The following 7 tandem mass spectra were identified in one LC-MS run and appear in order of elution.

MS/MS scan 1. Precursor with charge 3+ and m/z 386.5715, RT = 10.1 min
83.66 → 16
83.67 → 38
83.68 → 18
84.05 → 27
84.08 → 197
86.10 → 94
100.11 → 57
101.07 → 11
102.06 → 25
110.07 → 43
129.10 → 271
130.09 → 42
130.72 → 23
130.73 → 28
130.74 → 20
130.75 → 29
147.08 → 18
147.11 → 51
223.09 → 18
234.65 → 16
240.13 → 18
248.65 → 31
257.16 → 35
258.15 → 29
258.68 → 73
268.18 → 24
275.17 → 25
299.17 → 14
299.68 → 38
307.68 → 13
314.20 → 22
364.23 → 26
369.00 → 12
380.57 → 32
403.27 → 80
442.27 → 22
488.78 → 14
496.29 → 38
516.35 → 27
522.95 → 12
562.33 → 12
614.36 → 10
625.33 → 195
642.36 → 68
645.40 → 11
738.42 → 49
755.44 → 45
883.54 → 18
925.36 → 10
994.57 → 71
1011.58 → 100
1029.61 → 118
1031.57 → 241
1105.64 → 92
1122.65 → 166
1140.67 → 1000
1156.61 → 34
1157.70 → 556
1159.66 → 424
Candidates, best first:
#1 KRVEEIKQK (confidence 98%)
Chemical formula: C50H92N16O15
Peak assignments:
83.66 → 16 ?
83.67 → 38 ?
83.68 → 18 ?
84.05 → 27 Imm-E-18
84.08 → 197 Imm-K-17
86.10 → 94 Imm-L/I
100.11 → 57 ?
101.07 → 11 Imm-Q
102.06 → 25 Imm-E
110.07 → 43 ?
129.10 → 271 y1-18
130.09 → 42 y1-17
130.72 → 23 ?
130.73 → 28 ?
130.74 → 20 ?
130.75 → 29 ?
147.08 → 18 ?
147.11 → 51 y1
223.09 → 18 ?
234.65 → 16 ?
240.13 → 18 ?
248.65 → 31 b4-17^2+
257.16 → 35 b4^2+
258.15 → 29 y2-17
258.68 → 73 y4^2+
268.18 → 24 b2-17
275.17 → 25 y2
299.17 → 14 ?
299.68 → 38 ?
307.68 → 13 ?
314.20 → 22 y5-18^2+
364.23 → 26 ?
369.00 → 12 ?
380.57 → 32 precursor-18^3+
403.27 → 80 y3
442.27 → 22 b7^2+
488.78 → 14 ?
496.29 → 38 b4-17
516.35 → 27 y4
522.95 → 12 ?
562.33 → 12 ?
614.36 → 10 a5
625.33 → 195 b5-17
642.36 → 68 b5
645.40 → 11 y5
738.42 → 49 b6-17
755.44 → 45 b6
883.54 → 18 b7
925.36 → 10 ?
994.57 → 71 b8-17
1011.58 → 100 ?
1029.61 → 118 y8
1031.57 → 241 ?
1105.64 → 92 ?
1122.65 → 166 ?
1140.67 → 1000 ?
1156.61 → 34 ?
1157.70 → 556 precursor
1159.66 → 424 ?

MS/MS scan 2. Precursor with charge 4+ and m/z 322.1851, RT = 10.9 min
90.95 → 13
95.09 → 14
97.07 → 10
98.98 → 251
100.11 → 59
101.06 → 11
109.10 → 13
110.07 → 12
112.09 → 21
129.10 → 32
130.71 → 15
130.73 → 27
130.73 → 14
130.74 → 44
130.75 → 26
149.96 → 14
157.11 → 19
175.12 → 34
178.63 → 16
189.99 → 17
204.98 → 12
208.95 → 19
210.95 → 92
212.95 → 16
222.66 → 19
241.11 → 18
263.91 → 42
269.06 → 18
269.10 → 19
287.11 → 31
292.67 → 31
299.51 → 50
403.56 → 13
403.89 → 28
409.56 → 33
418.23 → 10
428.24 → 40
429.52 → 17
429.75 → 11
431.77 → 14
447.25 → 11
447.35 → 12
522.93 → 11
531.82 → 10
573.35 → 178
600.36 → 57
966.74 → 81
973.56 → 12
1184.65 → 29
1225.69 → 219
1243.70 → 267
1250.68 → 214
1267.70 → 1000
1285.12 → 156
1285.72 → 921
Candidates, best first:
#1 RRDREERLR (confidence 90%)
Chemical formula: C50H92N24O16
Peak assignments:
90.95 → 13 ?
95.09 → 14 ?
97.07 → 10 ?
98.98 → 251 ?
100.11 → 59 ?
101.06 → 11 ?
109.10 → 13 ?
110.07 → 12 ?
112.09 → 21 Imm-R-17
129.10 → 32 ?
130.71 → 15 ?
130.73 → 27 ?
130.73 → 14 ?
130.74 → 44 ?
130.75 → 26 ?
149.96 → 14 ?
157.11 → 19 b2^2+
175.12 → 34 y1
178.63 → 16 ?
189.99 → 17 ?
204.98 → 12 ?
208.95 → 19 ?
210.95 → 92 ?
212.95 → 16 ?
222.66 → 19 y3^2+
241.11 → 18 ?
263.91 → 42 ?
269.06 → 18 ?
269.10 → 19 ?
287.11 → 31 ?
292.67 → 31 b4^2+
299.51 → 50 ?
403.56 → 13 ?
403.89 → 28 ?
409.56 → 33 ?
418.23 → 10 ?
428.24 → 40 b3
429.52 → 17 ?
429.75 → 11 y6^2+
431.77 → 14 ?
447.25 → 11 ?
447.35 → 12 ?
522.93 → 11 ?
531.82 → 10 ?
573.35 → 178 y4
600.36 → 57 ?
966.74 → 81 ?
973.56 → 12 ?
1184.65 → 29 ?
1225.69 → 219 ?
1243.70 → 267 ?
1250.68 → 214 ?
1267.70 → 1000 ?
1285.12 → 156 ?
1285.72 → 921 precursor

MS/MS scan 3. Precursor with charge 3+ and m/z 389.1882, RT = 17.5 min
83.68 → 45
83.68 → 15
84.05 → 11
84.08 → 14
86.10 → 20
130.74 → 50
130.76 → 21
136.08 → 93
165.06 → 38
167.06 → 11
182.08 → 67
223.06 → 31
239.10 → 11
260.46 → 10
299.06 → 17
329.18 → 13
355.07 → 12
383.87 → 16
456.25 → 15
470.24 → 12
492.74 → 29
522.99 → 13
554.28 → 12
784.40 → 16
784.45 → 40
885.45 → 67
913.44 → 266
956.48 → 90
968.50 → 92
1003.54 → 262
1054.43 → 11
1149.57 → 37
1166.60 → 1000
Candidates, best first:
#1 RRHYNGEAY (confidence 90%)
Chemical formula: C50H72N18O15
Peak assignments:
83.68 → 45 ?
83.68 → 15 ?
84.05 → 11 Imm-E-18
84.08 → 14 ?
86.10 → 20 ?
130.74 → 50 ?
130.76 → 21 ?
136.08 → 93 Imm-Y
165.06 → 38 ?
167.06 → 11 ?
182.08 → 67 y1
223.06 → 31 ?
239.10 → 11 ?
260.46 → 10 ?
299.06 → 17 ?
329.18 → 13 ?
355.07 → 12 ?
383.87 → 16 ?
456.25 → 15 ?
470.24 → 12 ?
492.74 → 29 b8^2+
522.99 → 13 ?
554.28 → 12 ?
784.40 → 16 b6
784.45 → 40 ?
885.45 → 67 a7
913.44 → 266 b7
956.48 → 90 ?
968.50 → 92 ?
1003.54 → 262 ?
1054.43 → 11 ?
1149.57 → 37 ?
1166.60 → 1000 ?

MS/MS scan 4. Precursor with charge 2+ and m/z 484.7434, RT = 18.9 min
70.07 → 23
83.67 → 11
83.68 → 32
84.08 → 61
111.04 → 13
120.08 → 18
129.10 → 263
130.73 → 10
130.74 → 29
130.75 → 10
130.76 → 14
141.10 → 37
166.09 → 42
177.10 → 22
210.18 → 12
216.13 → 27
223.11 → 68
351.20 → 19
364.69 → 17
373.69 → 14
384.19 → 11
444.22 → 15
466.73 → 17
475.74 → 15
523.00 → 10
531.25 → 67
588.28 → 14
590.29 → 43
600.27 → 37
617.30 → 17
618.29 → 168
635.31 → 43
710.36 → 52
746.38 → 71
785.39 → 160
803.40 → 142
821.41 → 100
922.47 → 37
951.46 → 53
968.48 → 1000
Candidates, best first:
#1 RETGSSKGF (confidence 99%)
Chemical formula: C40H65N13O15
Peak assignments:
70.07 → 23 ?
83.67 → 11 ?
83.68 → 32 ?
84.08 → 61 Imm-K-17
111.04 → 13 ?
120.08 → 18 Imm-F
129.10 → 263 ?
130.73 → 10 ?
130.74 → 29 ?
130.75 → 10 ?
130.76 → 14 ?
141.10 → 37 ?
166.09 → 42 y1
177.10 → 22 ?
210.18 → 12 ?
216.13 → 27 ?
223.11 → 68 y2
351.20 → 19 y3
364.69 → 17 b7-18^2+
373.69 → 14 b7^2+
384.19 → 11 ?
444.22 → 15 b4
466.73 → 17 ?
475.74 → 15 precursor-18^2+
523.00 → 10 ?
531.25 → 67 b5
588.28 → 14 ?
590.29 → 43 a6
600.27 → 37 b6-18
617.30 → 17 ?
618.29 → 168 b6
635.31 → 43 ?
710.36 → 52 ?
746.38 → 71 b7
785.39 → 160 b8-18
803.40 → 142 b8
821.41 → 100 ?
922.47 → 37 ?
951.46 → 53 ?
968.48 → 1000 precursor

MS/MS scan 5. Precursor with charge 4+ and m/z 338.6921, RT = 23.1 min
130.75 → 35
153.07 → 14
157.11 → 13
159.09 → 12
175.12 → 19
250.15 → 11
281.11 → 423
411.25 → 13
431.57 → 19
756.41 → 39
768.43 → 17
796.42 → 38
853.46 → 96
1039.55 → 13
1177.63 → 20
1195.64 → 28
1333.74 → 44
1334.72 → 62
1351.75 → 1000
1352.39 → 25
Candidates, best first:
#1 RRWWKYMIL (confidence 90%)
Chemical formula: C66H98N18O11S
Peak assignments:
130.75 → 35 ?
153.07 → 14 ?
157.11 → 13 b2^2+
159.09 → 12 Imm-W
175.12 → 19 ?
250.15 → 11 b3^2+
281.11 → 423 ?
411.25 → 13 ?
431.57 → 19 ?
756.41 → 39 ?
768.43 → 17 ?
796.42 → 38 b5-17
853.46 → 96 y6
1039.55 → 13 y7
1177.63 → 20 ?
1195.64 → 28 y8
1333.74 → 44 ?
1334.72 → 62 ?
1351.75 → 1000 precursor
1352.39 → 25 ?

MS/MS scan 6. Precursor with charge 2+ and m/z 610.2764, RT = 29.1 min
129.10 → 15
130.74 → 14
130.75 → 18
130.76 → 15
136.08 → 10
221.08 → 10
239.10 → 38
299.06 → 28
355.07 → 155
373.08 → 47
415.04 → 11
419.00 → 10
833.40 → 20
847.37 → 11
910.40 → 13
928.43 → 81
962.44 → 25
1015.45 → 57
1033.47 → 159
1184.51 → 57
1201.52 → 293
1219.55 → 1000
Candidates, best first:
#1 QEENRRDSW (confidence 90%)
Chemical formula: C49H74N18O19
Peak assignments:
129.10 → 15 ?
130.74 → 14 ?
130.75 → 18 ?
130.76 → 15 ?
136.08 → 10 ?
221.08 → 10 ?
239.10 → 38 ?
299.06 → 28 ?
355.07 → 155 ?
373.08 → 47 ?
415.04 → 11 ?
419.00 → 10 ?
833.40 → 20 y6
847.37 → 11 ?
910.40 → 13 b7-18
928.43 → 81 b7
962.44 → 25 y7
1015.45 → 57 b8
1033.47 → 159 ?
1184.51 → 57 ?
1201.52 → 293 ?
1219.55 → 1000 precursor

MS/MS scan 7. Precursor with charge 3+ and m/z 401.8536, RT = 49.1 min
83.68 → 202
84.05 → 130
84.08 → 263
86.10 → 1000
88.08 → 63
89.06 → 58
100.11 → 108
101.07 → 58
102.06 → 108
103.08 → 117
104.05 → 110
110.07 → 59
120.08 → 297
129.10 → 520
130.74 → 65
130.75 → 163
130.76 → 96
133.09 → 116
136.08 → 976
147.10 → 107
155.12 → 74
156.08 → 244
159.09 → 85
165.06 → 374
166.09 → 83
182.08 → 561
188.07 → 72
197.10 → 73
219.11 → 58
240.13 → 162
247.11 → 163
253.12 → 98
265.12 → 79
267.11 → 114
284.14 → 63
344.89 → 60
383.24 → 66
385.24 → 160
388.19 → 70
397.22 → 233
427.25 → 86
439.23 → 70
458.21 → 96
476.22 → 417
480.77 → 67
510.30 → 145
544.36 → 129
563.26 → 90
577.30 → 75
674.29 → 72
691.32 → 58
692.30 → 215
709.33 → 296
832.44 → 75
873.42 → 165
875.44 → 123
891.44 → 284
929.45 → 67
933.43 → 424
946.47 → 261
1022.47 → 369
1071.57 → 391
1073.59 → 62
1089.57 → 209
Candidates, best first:
#1 GRFDSEKMAY (confidence 99%)
Chemical formula: C52H78N14O17S
Peak assignments:
83.68 → 202 ?
84.05 → 130 Imm-E-18
84.08 → 263 Imm-K-17
86.10 → 1000 ?
88.08 → 63 ?
89.06 → 58 ?
100.11 → 108 ?
101.07 → 58 ?
102.06 → 108 Imm-E
103.08 → 117 ?
104.05 → 110 Imm-M
110.07 → 59 ?
120.08 → 297 Imm-F
129.10 → 520 ?
130.74 → 65 ?
130.75 → 163 ?
130.76 → 96 ?
133.09 → 116 ?
136.08 → 976 Imm-Y
147.10 → 107 ?
155.12 → 74 ?
156.08 → 244 ?
159.09 → 85 ?
165.06 → 374 ?
166.09 → 83 ?
182.08 → 561 y1
188.07 → 72 ?
197.10 → 73 b2-17
219.11 → 58 ?
240.13 → 162 ?
247.11 → 163 ?
253.12 → 98 y2
265.12 → 79 ?
267.11 → 114 ?
284.14 → 63 ?
344.89 → 60 ?
383.24 → 66 ?
385.24 → 160 ?
388.19 → 70 ?
397.22 → 233 ?
427.25 → 86 ?
439.23 → 70 ?
458.21 → 96 b4-18
476.22 → 417 b4
480.77 → 67 ?
510.30 → 145 ?
544.36 → 129 ?
563.26 → 90 b5
577.30 → 75 ?
674.29 → 72 b6-18
691.32 → 58 ?
692.30 → 215 b6
709.33 → 296 ?
832.44 → 75 ?
873.42 → 165 ?
875.44 → 123 ?
891.44 → 284 ?
929.45 → 67 ?
933.43 → 424 b8-18
946.47 → 261 ?
1022.47 → 369 b9
1071.57 → 391 ?
1073.59 → 62 ?
1089.57 → 209 ?

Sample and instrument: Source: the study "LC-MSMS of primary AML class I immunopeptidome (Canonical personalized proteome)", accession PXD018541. Organism of origin: Homo sapiens. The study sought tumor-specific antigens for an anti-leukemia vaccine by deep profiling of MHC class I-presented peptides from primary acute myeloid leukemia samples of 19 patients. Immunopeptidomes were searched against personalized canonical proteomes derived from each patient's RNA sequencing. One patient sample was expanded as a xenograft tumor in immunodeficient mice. Experimental condition: material: xenograft tumor from NSG mouse; clinical group: acute myeloid leukemia; extract: MHC class I peptides. Enzyme: none (no digestion step). Spectra from Q Exactive HF.